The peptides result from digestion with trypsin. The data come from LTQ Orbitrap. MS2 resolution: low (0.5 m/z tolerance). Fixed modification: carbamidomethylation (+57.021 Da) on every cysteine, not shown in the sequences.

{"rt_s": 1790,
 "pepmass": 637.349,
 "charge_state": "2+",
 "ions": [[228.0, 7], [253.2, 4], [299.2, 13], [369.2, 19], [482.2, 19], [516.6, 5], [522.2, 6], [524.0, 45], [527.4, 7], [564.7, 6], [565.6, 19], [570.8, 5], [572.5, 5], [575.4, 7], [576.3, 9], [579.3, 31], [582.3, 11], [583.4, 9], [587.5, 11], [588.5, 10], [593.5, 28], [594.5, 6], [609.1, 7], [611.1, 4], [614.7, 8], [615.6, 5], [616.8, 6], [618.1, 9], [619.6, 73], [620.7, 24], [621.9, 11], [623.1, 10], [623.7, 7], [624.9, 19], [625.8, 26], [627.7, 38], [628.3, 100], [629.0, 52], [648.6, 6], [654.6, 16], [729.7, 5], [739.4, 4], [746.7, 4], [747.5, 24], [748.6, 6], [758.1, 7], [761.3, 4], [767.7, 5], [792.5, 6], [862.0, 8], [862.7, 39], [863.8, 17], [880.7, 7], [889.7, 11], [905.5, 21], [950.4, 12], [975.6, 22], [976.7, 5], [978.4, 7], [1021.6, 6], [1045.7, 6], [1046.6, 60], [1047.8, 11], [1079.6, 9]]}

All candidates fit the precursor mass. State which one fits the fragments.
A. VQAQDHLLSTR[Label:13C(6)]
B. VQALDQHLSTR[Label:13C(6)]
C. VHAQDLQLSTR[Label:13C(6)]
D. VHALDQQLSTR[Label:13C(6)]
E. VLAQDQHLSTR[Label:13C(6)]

Best fit: B
Matched b and y ions stand at 10 for A, 14 for B, 5 for C, 5 for D and 9 for E.

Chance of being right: 99%
Annotated peaks: {"228.0": "b2", "299.2": "b3", "369.2": "y3", "482.2": "y4", "524.0": "y9²⁺", "527.4": "b5", "619.6": "y5", "620.7": "y5+i", "628.3": "prec-H2O²⁺", "747.5": "y6", "748.6": "y6+i", "792.5": "b7", "862.7": "y7", "863.8": "y7+i", "905.5": "b8", "975.6": "y8", "976.7": "y8+i", "1046.6": "y9", "1047.8": "y9+i"}